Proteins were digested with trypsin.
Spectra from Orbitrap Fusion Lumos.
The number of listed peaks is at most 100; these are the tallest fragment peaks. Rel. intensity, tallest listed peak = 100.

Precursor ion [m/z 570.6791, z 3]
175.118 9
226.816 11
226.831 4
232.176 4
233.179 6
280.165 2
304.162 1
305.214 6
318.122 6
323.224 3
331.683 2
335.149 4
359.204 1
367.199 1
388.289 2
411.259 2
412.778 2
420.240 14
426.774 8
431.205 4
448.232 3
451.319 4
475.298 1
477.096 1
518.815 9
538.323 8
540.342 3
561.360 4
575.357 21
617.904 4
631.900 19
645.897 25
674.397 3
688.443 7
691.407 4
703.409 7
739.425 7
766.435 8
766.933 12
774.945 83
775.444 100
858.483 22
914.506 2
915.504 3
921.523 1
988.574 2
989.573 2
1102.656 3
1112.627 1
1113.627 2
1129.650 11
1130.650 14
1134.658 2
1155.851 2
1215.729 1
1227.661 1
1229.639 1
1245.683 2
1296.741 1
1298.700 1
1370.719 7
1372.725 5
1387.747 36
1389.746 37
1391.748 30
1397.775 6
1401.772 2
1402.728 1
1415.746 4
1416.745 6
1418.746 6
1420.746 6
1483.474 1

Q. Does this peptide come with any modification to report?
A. Affirmative: a TMTpro tag on the N-terminus, a TMTpro tag on K2 and carbamidomethylation on C8.

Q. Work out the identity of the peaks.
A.
y1: 175.118
y2: 335.149
y3: 448.232
y5: 674.397
y7: 858.483
y8^2: 645.897
b1: 420.240
b2^2: 426.774
b3^2: 475.298
b4^2: 518.815
b5^2: 575.357
b6^2: 631.900
b7^2: 688.443
y2-NH3: 318.122
y3-NH3: 431.205
int PSLI: 411.259
tag ion: 305.214

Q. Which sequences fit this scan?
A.
1) [TMTpro]-DK[TMTpro]PSLIIC[Carbamidomethyl]R [very strong, 99%]

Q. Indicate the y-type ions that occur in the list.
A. y1, y2, y3, y5, y7 and y8.

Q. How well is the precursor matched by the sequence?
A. Referenced to the computed m/z of 570.6791, the error is 0.0 ppm.

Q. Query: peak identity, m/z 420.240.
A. Peak m/z 420.240 -> b1: the first residue (D), charge 1+.

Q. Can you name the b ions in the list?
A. b1, b2, b3, b4, b5, b6 and b7.